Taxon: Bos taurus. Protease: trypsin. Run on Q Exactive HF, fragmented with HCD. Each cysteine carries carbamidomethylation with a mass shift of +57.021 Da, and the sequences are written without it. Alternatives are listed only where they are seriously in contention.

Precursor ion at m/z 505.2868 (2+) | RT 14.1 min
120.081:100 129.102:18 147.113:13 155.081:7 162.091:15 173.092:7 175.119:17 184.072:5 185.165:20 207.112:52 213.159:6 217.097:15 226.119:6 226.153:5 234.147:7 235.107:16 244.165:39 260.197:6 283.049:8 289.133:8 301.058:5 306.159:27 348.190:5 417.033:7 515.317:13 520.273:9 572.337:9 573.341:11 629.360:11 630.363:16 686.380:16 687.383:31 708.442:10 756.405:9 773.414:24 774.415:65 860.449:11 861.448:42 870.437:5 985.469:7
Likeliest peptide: ATEPHLLTK [strong]
Elemental formula: C45H76N12O14
Calculated mass: 1008.5604 Da
Mass error: -1.3 ppm
Explained intensity: 8%
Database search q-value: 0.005
From protein: Envoplakin (EVPL, E1B9N6)
Location: 1003-1011
Protein's organism: Bos taurus
Order not fixed by the main ion series: A1-T2, P4-T8
Fragment annotation:
  129.102 y1-H2O
  147.113 y1
  155.081 b2-H2O
  173.092 b2
  708.442 y6